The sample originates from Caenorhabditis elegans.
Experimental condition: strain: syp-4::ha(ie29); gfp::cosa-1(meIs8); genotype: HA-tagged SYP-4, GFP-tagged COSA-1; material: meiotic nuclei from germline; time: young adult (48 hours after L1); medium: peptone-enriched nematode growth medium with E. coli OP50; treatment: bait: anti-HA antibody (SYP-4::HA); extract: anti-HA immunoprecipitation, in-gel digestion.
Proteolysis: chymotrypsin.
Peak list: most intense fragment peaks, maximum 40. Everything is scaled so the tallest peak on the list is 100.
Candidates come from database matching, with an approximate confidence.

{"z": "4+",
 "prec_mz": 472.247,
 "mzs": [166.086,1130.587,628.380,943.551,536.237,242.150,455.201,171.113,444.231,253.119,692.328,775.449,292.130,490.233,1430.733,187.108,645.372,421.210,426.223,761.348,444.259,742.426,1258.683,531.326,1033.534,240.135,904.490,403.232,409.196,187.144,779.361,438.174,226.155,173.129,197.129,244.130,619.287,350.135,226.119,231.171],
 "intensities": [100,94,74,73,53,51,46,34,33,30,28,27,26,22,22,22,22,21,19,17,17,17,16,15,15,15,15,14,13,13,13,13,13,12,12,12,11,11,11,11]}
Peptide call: GIDGIGDKPEEFPKVER, very high, 99%
Modified residues: none; Elemental formula: C83H132N22O28; Calculated monoisotopic mass: 1884.9581 Da; Backbone bonds with an ion: 10 of 16; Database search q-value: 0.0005; Specificity: one end was not made by the enzyme
Assigned peaks: 1130.587 y9; 628.380 y5; 171.113 b2; 444.231 y7-17^2; 775.449 y6; 1430.733 y12; 1258.683 y10; 531.326 y4; 1033.534 y8; 904.490 y7; 403.232 y3